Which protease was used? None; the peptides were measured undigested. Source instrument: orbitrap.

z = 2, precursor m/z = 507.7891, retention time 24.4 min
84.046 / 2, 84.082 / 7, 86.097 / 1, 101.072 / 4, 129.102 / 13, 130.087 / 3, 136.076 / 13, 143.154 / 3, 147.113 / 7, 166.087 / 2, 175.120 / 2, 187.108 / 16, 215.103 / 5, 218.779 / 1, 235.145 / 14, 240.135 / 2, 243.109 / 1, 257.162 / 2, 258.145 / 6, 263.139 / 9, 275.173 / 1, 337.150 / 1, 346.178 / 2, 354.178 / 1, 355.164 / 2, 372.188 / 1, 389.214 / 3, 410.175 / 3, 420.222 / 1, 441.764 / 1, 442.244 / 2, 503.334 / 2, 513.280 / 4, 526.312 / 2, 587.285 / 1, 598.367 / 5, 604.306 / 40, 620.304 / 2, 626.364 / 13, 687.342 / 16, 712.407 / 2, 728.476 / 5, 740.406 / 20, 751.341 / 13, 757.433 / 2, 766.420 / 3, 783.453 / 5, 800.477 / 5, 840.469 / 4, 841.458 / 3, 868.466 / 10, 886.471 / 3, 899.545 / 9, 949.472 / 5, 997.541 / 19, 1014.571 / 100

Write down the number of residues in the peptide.
9 amino acid residues.

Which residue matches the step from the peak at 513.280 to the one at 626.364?
The gap comes to 113.084. The residue that fits is leucine or isoleucine (L/I), residue mass 113.084.

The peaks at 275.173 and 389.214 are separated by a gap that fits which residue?
It works out to 114.041, which fits asparagine (N) (residue mass 114.043).

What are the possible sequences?
DVARAINQK - confident, 99%

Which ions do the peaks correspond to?
147.113 y1, 275.173 y2, 389.214 y3, 800.477 y7, 899.545 y8, 215.103 b2, 442.244 b4, 513.280 b5, 626.364 b6, 740.406 b7, 868.466 b8, 129.102 y1-18, 130.087 y1-17, 257.162 y2-18, 372.188 y3-17, 712.407 y6-17, 783.453 y7-17, 441.764 y8-17(2+), 187.108 a2, 258.145 a3, 598.367 a6, 840.469 a8, 1014.571 prec, 84.046 Q-17 immonium, 84.082 K-17 immonium, 86.097 L/I immonium, 101.072 Q immonium
Probable co-eluting peptide: YVM(ox)PSSSAR (2+), giving 175.120 y1, 263.139 b2, 410.175 b3, 420.222 y4, 604.306 y6, 751.341 y7